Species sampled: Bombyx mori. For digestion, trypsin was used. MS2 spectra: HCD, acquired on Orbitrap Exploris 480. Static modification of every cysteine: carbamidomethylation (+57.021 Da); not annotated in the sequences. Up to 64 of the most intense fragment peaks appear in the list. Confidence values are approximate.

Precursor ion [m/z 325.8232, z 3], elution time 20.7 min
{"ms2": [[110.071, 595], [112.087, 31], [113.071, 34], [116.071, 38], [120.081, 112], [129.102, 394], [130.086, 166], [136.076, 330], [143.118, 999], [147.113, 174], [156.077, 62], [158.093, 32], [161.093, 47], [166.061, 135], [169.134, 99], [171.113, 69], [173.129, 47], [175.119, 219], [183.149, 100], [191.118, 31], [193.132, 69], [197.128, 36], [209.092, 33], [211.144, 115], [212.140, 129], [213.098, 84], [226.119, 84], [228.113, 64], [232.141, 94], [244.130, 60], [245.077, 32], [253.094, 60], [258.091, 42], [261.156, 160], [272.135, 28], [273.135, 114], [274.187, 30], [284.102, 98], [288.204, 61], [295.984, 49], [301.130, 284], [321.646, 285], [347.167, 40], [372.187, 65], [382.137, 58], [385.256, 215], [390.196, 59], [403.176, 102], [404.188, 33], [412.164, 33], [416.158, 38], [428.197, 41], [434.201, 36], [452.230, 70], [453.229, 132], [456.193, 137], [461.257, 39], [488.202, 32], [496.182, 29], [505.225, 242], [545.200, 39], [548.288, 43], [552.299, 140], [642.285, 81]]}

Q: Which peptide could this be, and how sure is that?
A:
- GIYHN(+0.98)ENK, high, 99%

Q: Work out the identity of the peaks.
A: [(143.12, "a2"), (110.07, "H immonium"), (129.10, "y1-H2O"), (136.08, "Y immonium"), (321.65, "y5²⁺"), (301.13, "int YH"), (505.23, "y4"), (147.11, "y1"), (130.09, "y1-NH3"), (261.16, "y2"), (453.23, "b4-H2O"), (273.14, "int YH-CO"), (403.18, "y6²⁺"), (642.29, "y5"), (171.11, "b2"), (372.19, "y3-H2O"), (253.09, "int HN(+0.98)"), (244.13, "y2-NH3"), (390.20, "y3"), (382.14, "int HN(+0.98)E"), (545.20, "int YHN(+0.98)E"), (416.16, "int YHN(+0.98)"), (245.08, "int N(+0.98)E"), (488.20, "y4-NH3"), (496.18, "int HN(+0.98)EN")]

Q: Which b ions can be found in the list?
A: b2.

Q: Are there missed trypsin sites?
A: Zero missed sites.

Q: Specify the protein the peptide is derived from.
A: arginine kinase (AK, K4PWX1), residues 238 to 245; it is shared, with other genes numbering 1.

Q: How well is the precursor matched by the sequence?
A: Calculated m/z 325.8225 implies an error of +2.1 ppm.